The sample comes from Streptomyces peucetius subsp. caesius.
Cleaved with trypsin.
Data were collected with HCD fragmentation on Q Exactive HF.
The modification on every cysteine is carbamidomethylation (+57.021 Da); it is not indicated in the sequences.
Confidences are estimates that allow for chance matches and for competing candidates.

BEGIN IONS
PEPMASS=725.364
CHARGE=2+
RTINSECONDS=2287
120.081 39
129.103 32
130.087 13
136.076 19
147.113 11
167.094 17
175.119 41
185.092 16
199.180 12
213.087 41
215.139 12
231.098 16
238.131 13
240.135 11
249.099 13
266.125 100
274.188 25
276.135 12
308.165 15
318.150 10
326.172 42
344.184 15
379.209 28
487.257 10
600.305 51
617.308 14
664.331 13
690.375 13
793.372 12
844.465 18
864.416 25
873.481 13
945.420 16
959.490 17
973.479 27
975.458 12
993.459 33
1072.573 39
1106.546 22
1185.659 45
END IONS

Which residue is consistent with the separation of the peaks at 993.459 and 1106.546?
Here the gap is 113.087, a match for leucine or isoleucine (L/I) with its residue mass of 113.084.

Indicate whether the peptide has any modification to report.
No, none.

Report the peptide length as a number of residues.
Number of residues: 12.

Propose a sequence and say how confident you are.
ETLLEAEEKMEK
Confidence in the match: 0.99

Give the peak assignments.
- y1-H2O, 129.103
- y1-NH3, 130.087
- y1, 147.113
- b2-H2O, 213.087
- b2, 231.098
- b3-H2O, 326.172
- b3, 344.184
- y5, 664.331
- y6, 793.372
- y7, 864.416
- y8-H2O, 975.458
- y8, 993.459
- y9, 1106.546

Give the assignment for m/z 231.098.
What appears at m/z 231.098 is b2, namely the first 2 residues (ET), charge 1+.

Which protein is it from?
Ribosome-recycling factor (frr, A0ABY6IET0), residues 4 to 15.

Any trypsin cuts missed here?
Yes; the enzyme missed 1, after K9.